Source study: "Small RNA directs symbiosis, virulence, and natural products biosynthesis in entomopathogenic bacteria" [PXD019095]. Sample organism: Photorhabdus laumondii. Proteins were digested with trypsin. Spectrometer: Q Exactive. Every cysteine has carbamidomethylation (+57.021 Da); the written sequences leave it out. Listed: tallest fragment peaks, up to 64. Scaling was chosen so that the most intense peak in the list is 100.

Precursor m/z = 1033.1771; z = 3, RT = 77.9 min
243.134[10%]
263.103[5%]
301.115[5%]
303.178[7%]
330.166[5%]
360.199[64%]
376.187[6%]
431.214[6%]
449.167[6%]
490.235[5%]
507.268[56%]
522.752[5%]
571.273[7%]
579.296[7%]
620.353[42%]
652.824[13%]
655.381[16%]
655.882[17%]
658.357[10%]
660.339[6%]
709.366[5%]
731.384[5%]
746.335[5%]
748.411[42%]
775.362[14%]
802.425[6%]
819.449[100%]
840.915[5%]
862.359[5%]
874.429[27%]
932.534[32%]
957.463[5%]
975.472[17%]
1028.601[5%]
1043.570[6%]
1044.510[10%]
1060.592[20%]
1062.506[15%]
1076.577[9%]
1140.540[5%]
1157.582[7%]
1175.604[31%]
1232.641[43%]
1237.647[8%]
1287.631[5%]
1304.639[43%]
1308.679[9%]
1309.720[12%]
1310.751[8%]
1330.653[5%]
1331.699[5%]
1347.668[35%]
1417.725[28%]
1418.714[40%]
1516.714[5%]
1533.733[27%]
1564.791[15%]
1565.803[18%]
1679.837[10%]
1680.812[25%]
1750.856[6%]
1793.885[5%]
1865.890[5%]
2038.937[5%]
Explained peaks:
303.178: y2
360.199: y3
507.268: y4
620.353: y5
748.411: y6
819.449: y7
932.534: y8
1060.592: y9
1232.641: y11
1347.668: y12
1418.714: y13
1533.733: y14
1680.812: y15
1793.885: y16
571.273: b5
775.362: b7
874.429: b8
975.472: b9
1062.506: b10
1175.604: b11
1304.639: b12
652.824: b12 2+
1417.725: b13
709.366: b13 2+
1564.791: b14
1750.856: b16
1865.890: b17
731.384: y6-NH3
802.425: y7-NH3
1043.570: y9-NH3
1330.653: y12-NH3
1516.714: y14-NH3
957.463: b9-H2O
1044.510: b10-H2O
522.752: b10-H2O 2+
1157.582: b11-H2O
579.296: b11-H2O 2+
243.134: internal LE
263.103: internal FD
301.115: internal GDQ
330.166: internal SLE
376.187: internal LFD
431.214: internal TSLE
449.167: internal EDGF
1565.803: b14 13C
Peptide candidates:
1) KPTEDGFVTSLELFDAN[Deamidated]GDQIAQLFGQR (confidence 0.99)
Chemical formula: C137H209N35O47 | Calculated mass: 3096.5040 Da | Protein match: Hemin-degrading factor (GPY51_01925, A0A6L9JJ53) | Species: Photorhabdus laumondii | Measured neutral mass: 3096.509 Da